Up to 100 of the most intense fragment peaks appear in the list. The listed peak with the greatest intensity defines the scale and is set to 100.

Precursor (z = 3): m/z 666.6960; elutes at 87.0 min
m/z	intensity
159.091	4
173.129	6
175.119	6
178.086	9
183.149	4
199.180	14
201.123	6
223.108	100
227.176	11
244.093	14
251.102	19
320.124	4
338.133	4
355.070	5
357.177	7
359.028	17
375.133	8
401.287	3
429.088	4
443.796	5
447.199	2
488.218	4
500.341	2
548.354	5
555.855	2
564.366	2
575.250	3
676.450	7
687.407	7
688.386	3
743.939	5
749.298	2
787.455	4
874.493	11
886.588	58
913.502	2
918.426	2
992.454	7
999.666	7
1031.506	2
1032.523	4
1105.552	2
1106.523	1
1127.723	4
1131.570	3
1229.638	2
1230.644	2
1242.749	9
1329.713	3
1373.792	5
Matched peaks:
internal-SL-CO 173.129
y1 175.119
internal-LI-CO 199.180
internal-SL 201.123
a2 223.108
internal-LI 227.176
internal-DQ 244.093
b2 251.102
b3-H2O 320.124
b3 338.133
internal-DQI 357.177
internal-MDQ 375.133
y3 401.287
y7²⁺ 443.796
internal-LMDQ 488.218
y8²⁺ 500.341
y4 548.354
y9-NH3²⁺ 555.855
y9²⁺ 564.366
y5 676.450
y11²⁺ 687.407
y12²⁺ 743.939
y13²⁺ 787.455
y15²⁺ 874.493
y7 886.588
y8 999.666
y9 1127.723
y10 1242.749
y11 1373.792
Putative peptide: SYSSSLMDQIPIKFLIR [0.99]
Modified residues: none
Molecular formula: C91H148N22O26S
Precursor mass error: +0.3 ppm
Intensity explained: 80%
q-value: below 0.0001
Taxon: Mus musculus
Observed mass: 1997.066 Da
Residues the ladder does not order: S1-Y2, P11-I12

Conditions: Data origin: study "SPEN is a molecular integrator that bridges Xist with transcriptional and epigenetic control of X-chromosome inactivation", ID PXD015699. The sample originates from Mus musculus. Sample details: material: nuclear extract; extract: GFP-trap immunoprecipitate. The digest was prepared with trypsin. MS/MS on Q Exactive HF-X, fragmentation by HCD.